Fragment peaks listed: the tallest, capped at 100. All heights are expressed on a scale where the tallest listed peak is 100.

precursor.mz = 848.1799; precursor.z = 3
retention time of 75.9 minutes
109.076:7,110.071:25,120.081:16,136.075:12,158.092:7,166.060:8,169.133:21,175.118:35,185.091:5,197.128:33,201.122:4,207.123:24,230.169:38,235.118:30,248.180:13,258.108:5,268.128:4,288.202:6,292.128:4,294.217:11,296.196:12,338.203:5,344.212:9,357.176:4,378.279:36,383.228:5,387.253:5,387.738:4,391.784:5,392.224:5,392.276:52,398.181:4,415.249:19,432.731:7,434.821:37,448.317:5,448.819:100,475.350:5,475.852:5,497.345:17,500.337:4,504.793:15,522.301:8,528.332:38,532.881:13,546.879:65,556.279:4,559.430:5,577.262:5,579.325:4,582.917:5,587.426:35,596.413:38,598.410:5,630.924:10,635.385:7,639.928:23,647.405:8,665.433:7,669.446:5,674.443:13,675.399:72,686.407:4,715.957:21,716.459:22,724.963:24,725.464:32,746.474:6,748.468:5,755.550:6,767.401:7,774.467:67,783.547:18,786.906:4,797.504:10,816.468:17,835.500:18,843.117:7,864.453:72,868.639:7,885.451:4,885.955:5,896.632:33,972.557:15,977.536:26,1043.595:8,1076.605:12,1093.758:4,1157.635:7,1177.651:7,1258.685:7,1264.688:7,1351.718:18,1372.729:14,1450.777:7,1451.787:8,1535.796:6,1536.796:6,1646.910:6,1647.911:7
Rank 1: [+229.1629]-K[+229.1629]PVIPVVSSTVLPSTYQIR (0.99)
Modifications: a TMT 6/10/11-plex tag on the N-terminus and a TMT 6/10/11-plex tag on K1 | Molecular formula: C112[13C]8H202N26[15N]2O31 | Calculated mass: 2541.5300 Da | Precursor error: -4.8 ppm | Share of listed intensity explained: 54% | From protein: Phosphoinositide 3-kinase regulatory subunit 4 (Pik3r4, Q8VD65) | Neutral mass: 2541.518 Da | Residues the ladder does not order: P2-V3, S14-T15, Y16-Q17
Fragment matches: 448.819 is b4(2+); 864.453 is y7; 546.879 is b6(2+); 392.276 is b3(2+); 596.413 is b7(2+); 230.169 is intact tag; 587.426 is b1; 175.118 is y1; 197.128 is internal PV; 896.632 is b4; 725.464 is b10-H2O(2+) isotope; 977.536 is y8; 724.963 is b10-H2O(2+); 639.928 is b8(2+); 169.133 is internal PV-CO; 1351.718 is y12; 783.547 is b3; 497.345 is b5(2+); 674.443 is b9-H2O(2+); 1076.605 is y9; 136.075 is imm(Y); 296.196 is internal PVV; 294.217 is b1(2+); 630.924 is b8-H2O(2+); 1451.787 is y13 isotope; 1264.688 is y11; 767.401 is y6; 1177.651 is y10; 432.731 is y7(2+); 868.639 is a4; 1647.911 is y15 isotope; 1450.777 is y13; 158.092 is y1-NH3; 1646.910 is y15; 755.550 is a3; 288.202 is y2; 185.091 is internal PS; 559.430 is a1; 577.262 is internal PSTYQ; 383.228 is internal PVVS; 292.128 is internal YQ; 579.325 is y4; 201.122 is internal TV

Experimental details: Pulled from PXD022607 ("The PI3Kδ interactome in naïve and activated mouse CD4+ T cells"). Biological source: Mus musculus. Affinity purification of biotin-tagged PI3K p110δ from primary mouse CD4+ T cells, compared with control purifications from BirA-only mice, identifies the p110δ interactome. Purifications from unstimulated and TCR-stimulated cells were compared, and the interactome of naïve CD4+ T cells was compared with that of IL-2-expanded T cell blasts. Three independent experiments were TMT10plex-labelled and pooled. Proteins were subjected to digestion with trypsin. Measured on Q Exactive Plus (HCD).